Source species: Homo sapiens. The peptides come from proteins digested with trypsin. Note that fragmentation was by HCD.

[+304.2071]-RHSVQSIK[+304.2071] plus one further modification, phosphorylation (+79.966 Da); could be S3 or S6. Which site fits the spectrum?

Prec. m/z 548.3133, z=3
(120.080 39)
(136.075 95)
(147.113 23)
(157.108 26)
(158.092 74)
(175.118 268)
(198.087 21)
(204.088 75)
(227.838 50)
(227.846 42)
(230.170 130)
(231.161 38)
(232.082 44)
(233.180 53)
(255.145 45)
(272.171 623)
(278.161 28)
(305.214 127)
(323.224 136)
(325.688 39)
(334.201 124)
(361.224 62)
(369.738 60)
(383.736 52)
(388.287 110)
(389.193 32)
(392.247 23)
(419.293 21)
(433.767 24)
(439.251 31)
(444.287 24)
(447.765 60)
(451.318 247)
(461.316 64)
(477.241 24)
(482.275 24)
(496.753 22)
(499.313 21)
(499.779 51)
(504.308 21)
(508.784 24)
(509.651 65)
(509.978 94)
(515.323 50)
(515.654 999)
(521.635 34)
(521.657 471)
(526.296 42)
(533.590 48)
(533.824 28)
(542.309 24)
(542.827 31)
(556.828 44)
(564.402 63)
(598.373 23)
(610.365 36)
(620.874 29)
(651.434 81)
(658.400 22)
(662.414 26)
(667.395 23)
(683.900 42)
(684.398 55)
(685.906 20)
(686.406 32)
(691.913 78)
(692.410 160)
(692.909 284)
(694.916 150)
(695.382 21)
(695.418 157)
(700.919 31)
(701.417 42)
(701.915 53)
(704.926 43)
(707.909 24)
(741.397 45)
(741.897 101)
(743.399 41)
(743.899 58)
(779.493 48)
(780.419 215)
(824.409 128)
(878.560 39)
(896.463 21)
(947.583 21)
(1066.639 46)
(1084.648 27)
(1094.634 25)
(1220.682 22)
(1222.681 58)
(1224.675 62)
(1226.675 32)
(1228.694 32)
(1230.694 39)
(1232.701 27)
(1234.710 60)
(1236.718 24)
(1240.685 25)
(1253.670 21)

S3 is the modified position, so the peptide reads [+304.2071]-RHS[+79.9663]VQSIK[+304.2071]. S3, not S6, is consistent with y3 at 651.434, y4 at 779.493 and y5 at 878.560.

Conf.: 0.99
Fragment assignments:
mz,ion
231.16,b1^2
305.21,whole tag
334.20,b3-H3PO4^2
383.74,b4-H3PO4^2
447.77,b5-H3PO4^2
451.32,y1
461.32,b1
496.75,b5^2
515.65,precursor-H3PO4^3
542.31,precursor-H2O^3
542.83,y7-H3PO4^2
564.40,y2
598.37,b2
651.43,y3
667.40,b3-H3PO4
779.49,y4
878.56,y5
947.58,y6-H3PO4
1084.65,y7-H3PO4
1094.63,b7-H3PO4